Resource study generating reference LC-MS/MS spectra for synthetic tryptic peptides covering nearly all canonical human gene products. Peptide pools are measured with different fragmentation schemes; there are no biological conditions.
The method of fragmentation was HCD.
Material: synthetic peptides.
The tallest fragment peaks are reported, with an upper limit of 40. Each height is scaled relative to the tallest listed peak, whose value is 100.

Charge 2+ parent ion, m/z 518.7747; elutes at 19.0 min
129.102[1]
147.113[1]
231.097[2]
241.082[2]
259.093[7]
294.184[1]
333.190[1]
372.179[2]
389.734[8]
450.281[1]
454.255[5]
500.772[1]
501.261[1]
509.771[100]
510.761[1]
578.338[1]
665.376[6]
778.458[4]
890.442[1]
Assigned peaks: precursor-H2O++ (509.771), y6++ (389.734), b2+ (259.093), y5+ (665.376), y7++ (454.255), y6+ (778.458), b2-H2O+ (241.082), a2+ (231.097), b3+ (372.179), y4+ (578.338), y1+ (147.113), y3+ (450.281), y5++ (333.190), y2+ (294.184), y1-H2O+ (129.102), b7+ (890.442)
Matches:
  EEISQRFK: high
Calculated mass: 1035.5349 Da
Precursor error: -0.1 ppm
Explained intensity: 97%
Backbone bonds with an ion: 7 of 7
Precursor neutral mass: 1035.535 Da
Residues whose order the peaks leave open: none